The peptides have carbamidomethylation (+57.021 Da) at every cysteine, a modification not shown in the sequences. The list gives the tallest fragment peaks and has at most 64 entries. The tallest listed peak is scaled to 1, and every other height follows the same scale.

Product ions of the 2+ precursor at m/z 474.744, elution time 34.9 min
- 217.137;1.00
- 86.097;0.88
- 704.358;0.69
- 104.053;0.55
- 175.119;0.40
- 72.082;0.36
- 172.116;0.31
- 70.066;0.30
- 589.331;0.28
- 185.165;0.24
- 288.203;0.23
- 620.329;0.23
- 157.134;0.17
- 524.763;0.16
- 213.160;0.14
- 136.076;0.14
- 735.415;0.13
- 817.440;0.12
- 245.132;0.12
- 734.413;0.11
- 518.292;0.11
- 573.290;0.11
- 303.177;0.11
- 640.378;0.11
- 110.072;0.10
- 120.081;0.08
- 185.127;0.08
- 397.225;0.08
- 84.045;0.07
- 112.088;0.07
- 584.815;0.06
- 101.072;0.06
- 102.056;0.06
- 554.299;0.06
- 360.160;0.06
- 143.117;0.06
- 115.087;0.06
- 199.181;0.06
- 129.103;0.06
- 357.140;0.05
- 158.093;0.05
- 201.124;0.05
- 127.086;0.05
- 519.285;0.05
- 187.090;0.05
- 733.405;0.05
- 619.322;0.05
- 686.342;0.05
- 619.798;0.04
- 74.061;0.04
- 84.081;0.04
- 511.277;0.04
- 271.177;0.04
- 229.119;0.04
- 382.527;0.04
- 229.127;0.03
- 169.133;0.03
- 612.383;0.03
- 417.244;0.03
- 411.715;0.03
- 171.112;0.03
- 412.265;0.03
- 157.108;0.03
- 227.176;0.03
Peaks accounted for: 175.119 y1, 288.203 y2, 417.244 y3, 518.292 y4, 589.331 y5, 704.358 y6, 817.440 y7, 245.132 b2, 360.160 b3, 157.108 y1-H2O, 158.093 y1-NH3, 271.177 y2-NH3, 686.342 y6-H2O, 217.137 a2, 201.124 internal-LD-CO, 229.119 internal-LD, 74.061 immonium T, 84.045 immonium E-H2O, 86.097 immonium L/I, 102.056 immonium E, 104.053 immonium M, 112.088 immonium R-NH3
Proposed peptide: MLDATELR - 99%
Mods: none; Molecular formula: C39H69N11O14S; Theoretical neutral mass: 947.4746 Da; Share of listed intensity explained: 55%; Backbone bonds with an ion: 7 of 7; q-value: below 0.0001; Protein match: Enzyme putative FAD/NAD(P)-binding domain (FRAAL4528, Q0RH63); Position in protein: 89-96; Species: Frankia alni

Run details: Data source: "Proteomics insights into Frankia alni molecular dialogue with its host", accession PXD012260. Taxon: Frankia alni ACN14a. The sample: strain: ACN14a. The peptides result from digestion with trypsin. Source instrument: Q Exactive.